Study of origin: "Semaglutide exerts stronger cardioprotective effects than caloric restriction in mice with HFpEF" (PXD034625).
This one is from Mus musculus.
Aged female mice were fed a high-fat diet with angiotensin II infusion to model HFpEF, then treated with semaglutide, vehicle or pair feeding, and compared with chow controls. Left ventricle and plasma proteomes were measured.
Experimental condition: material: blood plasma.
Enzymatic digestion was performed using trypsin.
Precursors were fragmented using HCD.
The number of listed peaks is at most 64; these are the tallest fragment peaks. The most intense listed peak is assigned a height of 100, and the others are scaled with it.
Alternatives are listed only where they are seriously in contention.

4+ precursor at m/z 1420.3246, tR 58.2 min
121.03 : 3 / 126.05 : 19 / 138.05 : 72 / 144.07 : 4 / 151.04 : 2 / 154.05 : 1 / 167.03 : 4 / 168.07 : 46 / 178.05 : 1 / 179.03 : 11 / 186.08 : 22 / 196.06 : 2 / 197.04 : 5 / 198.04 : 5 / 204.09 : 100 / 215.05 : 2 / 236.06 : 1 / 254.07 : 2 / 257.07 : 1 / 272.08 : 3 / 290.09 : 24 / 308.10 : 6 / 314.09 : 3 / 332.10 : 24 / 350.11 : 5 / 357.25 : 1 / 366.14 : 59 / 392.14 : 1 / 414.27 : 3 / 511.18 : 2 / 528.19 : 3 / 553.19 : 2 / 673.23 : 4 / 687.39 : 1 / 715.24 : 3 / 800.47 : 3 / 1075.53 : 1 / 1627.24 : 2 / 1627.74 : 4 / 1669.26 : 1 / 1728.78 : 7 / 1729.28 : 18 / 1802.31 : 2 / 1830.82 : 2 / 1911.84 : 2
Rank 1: FDEFFSQGC(+57.02)APGYEKNSTLC(+57.02)DLC(+57.02)IGPLK, glycosylated (about 2425 Da of glycan, composition uncertain)
Match probability: 90%
Observed mass: 5677.269 Da
Assigned peaks: 204.09 [oxonium HexNAc], 138.05 [oxonium HexNAc fragment], 366.14 [oxonium HexHexNAc], 168.07 [oxonium HexNAc-2H2O], 186.08 [oxonium HexNAc-H2O], 1729.28 [Y1 2+ M+1], 1728.78 [Y1 2+], 144.07 [oxonium HexNAc fragment], 1627.74 [Y0 2+ M+1], 414.27 [y4], 528.19 [oxonium Hex2HexNAc], 800.47 [y7], 1627.24 [Y0 2+], 1075.53 [y9], 687.39 [y6], 392.14 [b3], 357.25 [y3]